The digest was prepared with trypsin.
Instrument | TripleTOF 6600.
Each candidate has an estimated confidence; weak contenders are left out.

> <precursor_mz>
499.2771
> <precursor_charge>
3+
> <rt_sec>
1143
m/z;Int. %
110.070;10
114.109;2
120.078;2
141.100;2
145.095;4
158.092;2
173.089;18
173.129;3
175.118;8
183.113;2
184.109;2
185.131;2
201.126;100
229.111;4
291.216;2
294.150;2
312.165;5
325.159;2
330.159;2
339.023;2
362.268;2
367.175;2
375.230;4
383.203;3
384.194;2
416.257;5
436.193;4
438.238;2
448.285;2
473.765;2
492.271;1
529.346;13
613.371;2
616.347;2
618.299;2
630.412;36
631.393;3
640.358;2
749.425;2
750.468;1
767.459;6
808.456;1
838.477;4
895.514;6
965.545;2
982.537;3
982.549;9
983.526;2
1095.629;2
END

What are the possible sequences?
1) DLTALSGAHTIGLAR, near certain

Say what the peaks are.
110.070  imm(H)
145.095  int TA-CO
158.092  y1-NH3
173.089  int TA
175.118  y1
185.131  int AL
201.126  a2
229.111  b2
312.165  b3-H2O
330.159  b3
367.175  int GAHT
375.230  y7-H2O++
383.203  b4-H2O
416.257  y4
529.346  y5
613.371  y6-NH3
630.412  y6
749.425  y7-H2O
767.459  y7
838.477  y8
895.514  y9
965.545  y10-NH3
982.537  y10
983.526  y10 M+1
1095.629  y11

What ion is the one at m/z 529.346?
That peak, m/z 529.346, is y5: the last 5 residues (IGLAR), charge 1+.

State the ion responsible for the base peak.
The peak at m/z 201.126 belongs to a2, i.e. the first 2 residues (DL), charge 1+, minus CO.

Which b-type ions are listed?
b2 and b3.

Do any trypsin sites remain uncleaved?
No missed cleavages.